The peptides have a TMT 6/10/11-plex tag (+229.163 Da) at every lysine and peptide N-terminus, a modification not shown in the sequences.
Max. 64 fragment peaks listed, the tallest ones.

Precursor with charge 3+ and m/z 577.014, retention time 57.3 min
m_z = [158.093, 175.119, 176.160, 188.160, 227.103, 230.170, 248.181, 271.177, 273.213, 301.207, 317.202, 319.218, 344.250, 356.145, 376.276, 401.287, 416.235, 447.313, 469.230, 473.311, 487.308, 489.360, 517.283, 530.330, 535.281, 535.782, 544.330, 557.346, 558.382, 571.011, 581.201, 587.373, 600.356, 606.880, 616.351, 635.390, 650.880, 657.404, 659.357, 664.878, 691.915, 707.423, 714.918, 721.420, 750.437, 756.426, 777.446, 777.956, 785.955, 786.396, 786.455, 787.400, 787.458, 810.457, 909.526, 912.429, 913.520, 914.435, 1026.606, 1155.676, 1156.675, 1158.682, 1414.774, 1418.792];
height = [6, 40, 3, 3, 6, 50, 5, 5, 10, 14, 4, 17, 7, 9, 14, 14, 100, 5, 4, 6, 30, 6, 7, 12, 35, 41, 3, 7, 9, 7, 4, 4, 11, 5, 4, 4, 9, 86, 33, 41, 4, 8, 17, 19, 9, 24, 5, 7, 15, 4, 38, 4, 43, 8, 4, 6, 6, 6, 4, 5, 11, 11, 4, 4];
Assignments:
- y1, 175.119
- y3, 401.287
- y4, 530.330
- y6, 756.426
- y7^2, 557.346
- y8^2, 606.880
- y9^2, 657.404
- y10^2, 714.918
- b1, 301.207
- b2, 416.235
- b3, 517.283
- b4, 616.351
- b5^2, 487.308
- b7^2, 600.356
- b8^2, 664.878
- b9^2, 721.420
- b10^2, 777.956
- y1-17, 158.093
- y2-17, 271.177
- a1, 273.213
- precursor-18^3, 571.011
- int(PE), 227.103
- int(PEE), 356.145
- int(PEEL), 469.230
- int(TVK), 558.382
- whole tag, 230.170
Call: ADTVKPEELLR, probability 99%
Molecular formula: C71[13C]8H135N17[15N]2O23
Theoretical neutral mass: 1728.0187 Da
Bond coverage: 9 of 10
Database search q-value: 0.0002
Measured neutral mass: 1728.020 Da

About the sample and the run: Organism of origin: Drosophila melanogaster. Experimental condition: run type: fraction series; strain: w1118; material: thorax (skeletal muscle), male; mixed conditions: age 1 week and 8 weeks; fraction: 13. The protease used was trypsin. For these measurements the instrument was Orbitrap Fusion and fragmentation was done by HCD.